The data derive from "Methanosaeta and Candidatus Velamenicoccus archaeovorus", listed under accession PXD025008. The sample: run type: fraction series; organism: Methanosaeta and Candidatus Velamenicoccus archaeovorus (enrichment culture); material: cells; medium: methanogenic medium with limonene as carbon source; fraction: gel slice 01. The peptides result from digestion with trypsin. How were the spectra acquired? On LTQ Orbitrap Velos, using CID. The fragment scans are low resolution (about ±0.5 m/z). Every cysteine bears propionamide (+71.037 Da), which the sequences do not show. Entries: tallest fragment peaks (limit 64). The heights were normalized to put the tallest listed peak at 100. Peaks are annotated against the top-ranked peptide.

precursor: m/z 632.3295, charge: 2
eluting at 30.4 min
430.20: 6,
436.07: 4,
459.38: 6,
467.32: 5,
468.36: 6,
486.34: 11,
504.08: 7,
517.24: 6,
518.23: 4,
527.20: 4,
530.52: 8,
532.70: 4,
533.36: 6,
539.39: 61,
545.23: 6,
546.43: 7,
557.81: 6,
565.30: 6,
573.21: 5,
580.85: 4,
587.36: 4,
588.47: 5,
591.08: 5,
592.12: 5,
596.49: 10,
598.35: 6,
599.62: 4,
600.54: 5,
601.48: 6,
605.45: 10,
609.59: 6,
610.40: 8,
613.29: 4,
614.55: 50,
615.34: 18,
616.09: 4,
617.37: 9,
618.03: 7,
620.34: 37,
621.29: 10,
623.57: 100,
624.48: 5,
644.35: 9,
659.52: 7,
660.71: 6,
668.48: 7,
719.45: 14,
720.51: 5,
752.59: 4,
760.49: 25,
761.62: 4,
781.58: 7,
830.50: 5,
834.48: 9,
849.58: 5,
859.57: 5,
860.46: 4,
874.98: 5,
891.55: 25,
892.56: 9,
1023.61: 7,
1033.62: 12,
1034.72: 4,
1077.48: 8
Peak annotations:
- y4, 459.38
- y5 +S, 546.43
- y6 +L, 659.52
- y7 +T, 760.49
- y8 +V, 859.57
- y10 +SS, 1033.62
- b6, 605.45
- b5-H2O, 486.34
- b6-H2O, 587.36
- a9, 891.55
- parent-H2O 2+, 623.57
- y7 13C, 761.62
- y10 13C, 1034.72
Peptide: TESSVTLSNGLR
P(correct): 0.99
Chemical formula: C51H90N16O21; Mass error: -1.7 ppm; Matched intensity: 32%; Cleavages seen: 6 of 11; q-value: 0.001; Precursor neutral mass: 1262.644 Da; Order not shown by the fragments: T1-E2, N9-R12